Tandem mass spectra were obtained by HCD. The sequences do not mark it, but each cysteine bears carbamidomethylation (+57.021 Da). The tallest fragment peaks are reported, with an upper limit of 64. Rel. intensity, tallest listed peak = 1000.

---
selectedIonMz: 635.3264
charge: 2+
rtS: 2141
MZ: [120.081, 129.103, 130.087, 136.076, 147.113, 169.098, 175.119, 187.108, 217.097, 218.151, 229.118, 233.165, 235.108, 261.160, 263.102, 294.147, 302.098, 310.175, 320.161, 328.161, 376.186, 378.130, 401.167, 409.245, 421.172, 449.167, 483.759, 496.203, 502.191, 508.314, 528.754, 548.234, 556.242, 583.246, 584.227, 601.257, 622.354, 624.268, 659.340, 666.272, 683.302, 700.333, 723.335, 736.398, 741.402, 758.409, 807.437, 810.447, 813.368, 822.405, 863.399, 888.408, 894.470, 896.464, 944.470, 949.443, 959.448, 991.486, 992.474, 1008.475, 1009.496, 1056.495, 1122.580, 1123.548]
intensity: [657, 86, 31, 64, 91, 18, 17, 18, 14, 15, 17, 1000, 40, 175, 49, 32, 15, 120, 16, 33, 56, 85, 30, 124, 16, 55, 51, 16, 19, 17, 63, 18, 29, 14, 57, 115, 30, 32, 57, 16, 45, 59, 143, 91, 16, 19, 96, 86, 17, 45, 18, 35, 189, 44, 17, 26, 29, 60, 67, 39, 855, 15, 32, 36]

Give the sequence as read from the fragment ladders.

The neutral mass calculated from the precursor m/z 635.3264 and charge 2+ is 1268.638 Da.

Reading from the C-terminal end, the y series starts at water plus a proton (19.018):
y1 147.113: +128.095 = K
y2 310.175: +163.062 = Y
y3 409.245: +99.070 = V
y4 508.314: +99.069 = V
y5 622.354: +114.040 = N
y6 736.398: +114.044 = N
y7 807.437: +71.039 = A
y8 894.470: +87.033 = S
y9 1009.496: +115.026 = D
y10 1122.580: +113.084 = L/I
Subtracting the last y ion from MH+: 147.07 = F

b ladder as read from the N-terminus, with a proton (1.007) as the base:
b2 261.160: +260.153 = a gap (could be F + L/I, in either order)
b3 376.186: +115.026 = D
b ion 1123.548: +747.362 = a gap, not read here
Gap between the last b ion and the whole peptide (MH+, less water): 128.09 = K

Result: FIDSANNVVYK, 1268.640 Da (calculated). Caveat: nothing in these steps tells L from I.

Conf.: confident, 99%
Annotation:
ion	m/z
F immonium	120.08
y1-H2O	129.10
y1-NH3	130.09
Y immonium	136.08
y1	147.11
int ID	229.12
a2	233.17
b2	261.16
y2	310.18
int NNV	328.16
b3	376.19
y3	409.25
y4	508.31
y5	622.35
y6	736.40
y7	807.44
y8	894.47
y9-H2O	991.49
y9-NH3	992.47
y9	1009.50
y10	1122.58
b10	1123.55